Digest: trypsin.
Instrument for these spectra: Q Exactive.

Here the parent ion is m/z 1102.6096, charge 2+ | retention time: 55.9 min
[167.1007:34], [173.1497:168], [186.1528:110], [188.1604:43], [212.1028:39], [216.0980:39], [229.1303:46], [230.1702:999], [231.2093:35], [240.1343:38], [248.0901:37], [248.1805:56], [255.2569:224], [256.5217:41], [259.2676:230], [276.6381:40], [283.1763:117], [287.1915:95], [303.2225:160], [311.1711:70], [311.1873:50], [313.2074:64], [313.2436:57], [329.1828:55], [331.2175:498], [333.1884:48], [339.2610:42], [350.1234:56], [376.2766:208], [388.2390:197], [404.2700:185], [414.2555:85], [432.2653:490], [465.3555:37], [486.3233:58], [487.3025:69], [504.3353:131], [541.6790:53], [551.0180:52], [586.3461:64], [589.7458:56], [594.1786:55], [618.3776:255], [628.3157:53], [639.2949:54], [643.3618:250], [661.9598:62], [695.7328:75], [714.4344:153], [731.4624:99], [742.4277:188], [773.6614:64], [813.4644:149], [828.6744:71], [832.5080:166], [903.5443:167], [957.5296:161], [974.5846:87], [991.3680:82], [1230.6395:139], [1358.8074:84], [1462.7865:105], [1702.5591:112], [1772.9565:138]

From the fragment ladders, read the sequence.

A precursor at m/z 1102.6096 with charge 2+ means a neutral mass of 2203.205 Da.

Series: y; read from: C-terminus; start: water plus a proton (19.018):
y1 376.2766: +357.2588 = K(+229.16)
y2 504.3353: +128.0587 = Q
y3 618.3776: +114.0423 = N
y4 731.4624: +113.0848 = L/I
y5 832.5080: +101.0456 = T
y6 903.5443: +71.0363 = A
y7 974.5846: +71.0403 = A
y? 1462.7865: +488.2019 = an unresolved gap
y? 1772.9565: +310.1700 = an unresolved gap
Delta (MH+ - last y): 431.26 = a gap (could be A + M, or C + V, or T + T, after taking off the terminal +229.16, in either order)

From a start of one proton (1.007), the b ions read from the N-terminal end:
b1 331.2175: +330.2102 = T with the terminal +229.16
b2 432.2653: +101.0478 = T
b4 586.3461: +154.0808 = a gap (could be G + P, in either order)
b5 643.3618: +57.0157 = G
b6 742.4277: +99.0659 = V
b7 813.4644: +71.0367 = A
b9 957.5296: +144.0652 = a gap (could be G + S, in either order)
b? 1230.6395: +273.1099 = a gap (could be S + W, in either order)

These steps get as far as [+229.1629]-TT[gap 154.0808]GVA[gap 144.0652][gap 273.1099]AATLNQK[+229.1629], leaving the gaps open. Read L as L or I.

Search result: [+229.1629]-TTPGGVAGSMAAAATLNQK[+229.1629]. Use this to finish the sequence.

154.0808: PG, 154.074 by calculation
144.0652: GS, 144.053 by calculation
273.1099: MAA, 273.115 by calculation
Whole peptide: calculated 2203.204 Da, measured 2203.205.

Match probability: 99%
Peak annotations: 212.10 = internal PGG | 216.10 = internal AGS | 230.17 = whole tag | 303.22 = a1 | 311.17 = internal PGGV | 329.18 = internal TLN | 331.22 = b1 | 376.28 = y1 | 404.27 = a2 | 414.26 = b2-H2O | 432.27 = b2 | 486.32 = y2-H2O | 487.30 = y2-NH3 | 504.34 = y2 | 586.35 = b4 | 618.38 = y3 | 643.36 = b5 | 714.43 = y4-NH3 | 731.46 = y4 | 742.43 = b6 | 813.46 = b7 | 832.51 = y5 | 903.54 = y6 | 957.53 = b9 | 974.58 = y7 | 1230.64 = b12 | 1462.79 = y13 | 1772.96 = y17